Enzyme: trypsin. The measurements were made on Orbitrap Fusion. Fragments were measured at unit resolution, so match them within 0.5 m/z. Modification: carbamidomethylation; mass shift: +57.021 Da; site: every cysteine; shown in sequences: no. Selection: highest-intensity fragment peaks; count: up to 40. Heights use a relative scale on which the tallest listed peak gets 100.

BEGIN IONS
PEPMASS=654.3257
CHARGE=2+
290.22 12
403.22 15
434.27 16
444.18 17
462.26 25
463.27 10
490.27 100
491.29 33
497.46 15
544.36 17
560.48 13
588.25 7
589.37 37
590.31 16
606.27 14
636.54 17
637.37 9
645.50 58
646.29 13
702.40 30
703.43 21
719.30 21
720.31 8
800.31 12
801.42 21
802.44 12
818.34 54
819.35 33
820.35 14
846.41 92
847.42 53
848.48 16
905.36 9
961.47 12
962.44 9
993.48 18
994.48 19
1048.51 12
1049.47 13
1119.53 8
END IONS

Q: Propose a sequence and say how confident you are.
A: GMASCVLVSIDR (confidence 99%)

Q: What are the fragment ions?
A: {"290.22": "y2", "403.22": "y3", "490.27": "y4", "491.29": "y4 iso1", "560.48": "y10²⁺", "588.25": "b6-H2O", "589.37": "y5", "590.31": "y5 iso1", "606.27": "b6", "645.50": "precursor-H2O²⁺", "702.40": "y6", "719.30": "b7", "720.31": "b7 iso1", "800.31": "b8-H2O", "801.42": "y7", "802.44": "y7 iso1", "818.34": "b8", "819.35": "b8 iso1", "905.36": "b9", "961.47": "y8", "962.44": "y8 iso1", "1048.51": "y9", "1119.53": "y10"}

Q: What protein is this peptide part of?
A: Dirigent protein (KP509_02G109400, A0A8T2V9I6), residues 164 to 175.

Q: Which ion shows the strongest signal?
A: m/z 490.27 is y4: the last 4 residues (SIDR), charge 1+.

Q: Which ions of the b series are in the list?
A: b6, b7, b8 and b9.